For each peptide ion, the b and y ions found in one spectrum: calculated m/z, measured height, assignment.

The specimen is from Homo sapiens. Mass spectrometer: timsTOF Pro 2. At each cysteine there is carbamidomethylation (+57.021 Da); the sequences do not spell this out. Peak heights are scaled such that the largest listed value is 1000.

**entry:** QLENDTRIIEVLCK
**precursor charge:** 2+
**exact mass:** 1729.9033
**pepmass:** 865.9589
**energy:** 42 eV
420.228 , 1000 y3 | 1083.579 , 748 b9 | 1212.622 , 306 b10 | 1311.690 , 613 b11 | 1360.725 , 351 y11 | 1424.774 , 802 b12

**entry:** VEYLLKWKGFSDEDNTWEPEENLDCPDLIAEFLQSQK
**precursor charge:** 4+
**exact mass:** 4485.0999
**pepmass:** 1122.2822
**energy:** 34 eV
362.203 , 631 y3 | 440.232 , 268 y7(2+) | 490.262 , 643 y4 | 603.346 , 458 y5 | 694.875 , 1000 y12(2+) | 746.445 , 440 b6 |
750.414 , 298 y6 | 774.890 , 935 y13(2+) | 879.457 , 714 y7 | 950.494 , 530 y8 | 1056.507 , 542 b17(2+) | 1063.578 , 238 y9 |
1121.029 , 619 b18(2+) | 1123.536 , 929 y19(2+) | 1176.662 , 673 y10 | 1388.742 , 268 y12 | 1549.690 , 274 b25(2+)

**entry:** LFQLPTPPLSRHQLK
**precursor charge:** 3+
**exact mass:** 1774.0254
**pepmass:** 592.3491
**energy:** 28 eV
260.197 , 144 y2 | 261.160 , 230 b2 | 389.218 , 170 b3 | 502.302 , 128 b4 | 538.322 , 495 y9(2+) | 588.846 , 42 y10(2+) |
599.355 , 190 b5 | 637.372 , 1000 y11(2+) | 693.914 , 394 y12(2+) | 694.396 , 111 b12(2+) | 757.944 , 310 y13(2+) | 758.425 , 146 b13(2+) |
831.478 , 175 y14(2+) | 881.532 , 55 y7 | 978.584 , 102 y8 | 1075.637 , 122 y9 | 1273.738 , 88 y11